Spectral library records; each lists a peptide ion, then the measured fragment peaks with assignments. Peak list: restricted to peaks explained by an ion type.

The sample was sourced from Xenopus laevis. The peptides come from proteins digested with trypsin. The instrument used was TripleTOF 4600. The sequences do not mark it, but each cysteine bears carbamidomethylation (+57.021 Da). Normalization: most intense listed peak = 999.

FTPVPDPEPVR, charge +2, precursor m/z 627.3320
[
{221.131, 89} a(2)
{249.119, 55} b(2)
{299.170, 36} y(5)(2+)
{346.180, 48} b(3)
{354.214, 80} y(3)-17
{371.239, 137} y(3)
{454.747, 38} y(8)(2+)
{580.313, 46} y(5)-17
{597.335, 999} y(5)
{809.419, 766} y(7)
{1005.546, 552} y(9)
]
Assignment confidence: 99%

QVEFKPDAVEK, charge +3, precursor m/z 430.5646
[
{258.149, 169} y(2)-18
{276.160, 176} y(2)
{393.724, 123} y(7)(2+)
{486.237, 238} b(4)-18
{561.294, 238} y(5)
{614.332, 153} b(5)-18
{658.348, 999} y(6)
{898.446, 61} b(8)-17
{933.513, 238} y(8)
{1044.550, 870} y(9)-18
{1062.557, 475} y(9)
]
Assignment confidence: 99%

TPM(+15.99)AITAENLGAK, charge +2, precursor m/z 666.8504
[
{245.096, 146} PM(+15.99) internal
{275.172, 96} y(3)
{282.149, 75} b(3)-64
{328.138, 36} b(3)-18
{332.164, 85} M(+15.99)AI internal
{346.145, 83} b(3)
{388.255, 68} y(4)
{399.173, 46} b(4)-18
{416.181, 47} TAEN internal
{417.183, 296} b(4)
{429.221, 48} PM(+15.99)AI internal
{466.268, 36} b(5)-64
{485.266, 31} y(5)-17
{502.289, 209} y(5)
{512.256, 73} b(5)-18
{530.271, 125} b(5)
{613.314, 41} b(6)-18
{614.329, 56} y(6)-17
{631.345, 127} y(6)
{684.345, 64} b(7)-18
{702.383, 301} y(7)
{785.422, 68} y(8)-18
{803.437, 998} y(8)
{813.377, 17} b(8)-18
{831.399, 17} b(8)
{916.524, 481} y(9)
{945.439, 17} b(9)
{969.552, 19} y(10)-18
{987.561, 481} y(10)
{1070.595, 79} y(11)-64
{1134.583, 93} y(11)
{1213.639, 29} y(12)-18
{1231.656, 609} y(12)
{1332.699, 999} precursor
]
Assignment confidence: 99%

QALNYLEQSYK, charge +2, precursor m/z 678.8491
[
{397.212, 237} y(3)
{409.222, 237} b(4)-18
{508.247, 319} y(4)-17
{525.266, 305} y(4)
{572.274, 204} b(5)-18
{573.277, 406} b(5)-17
{636.297, 152} y(5)-18
{654.324, 542} y(5)
{767.407, 999} y(6)
{814.415, 153} b(7)-18
{930.474, 356} y(7)
{1027.490, 254} y(8)-17
{1030.512, 152} b(9)-17
{1044.522, 559} y(8)
{1157.603, 796} y(9)
{1193.526, 102} b(10)-17
{1228.624, 203} y(10)
]
Assignment confidence: 99%

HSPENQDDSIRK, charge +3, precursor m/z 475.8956
[
{225.094, 33} b(2)
{294.158, 28} a(3)
{303.209, 22} y(2)
{451.192, 90} b(4)
{503.328, 75} y(4)
{547.225, 32} b(5)-18
{592.781, 22} y(10)-17(2+)
{618.359, 113} y(5)
{640.294, 17} b(11)(2+)
{644.814, 28} y(11)(2+)
{715.386, 17} y(6)-18
{716.359, 24} y(6)-17
{733.386, 125} y(6)
{790.305, 11} b(7)-18
{808.326, 11} b(7)
{844.422, 28} y(7)-17
{975.491, 17} y(8)
{1201.583, 163} y(10)
{1425.680, 999} precursor
]
Assignment confidence: 99%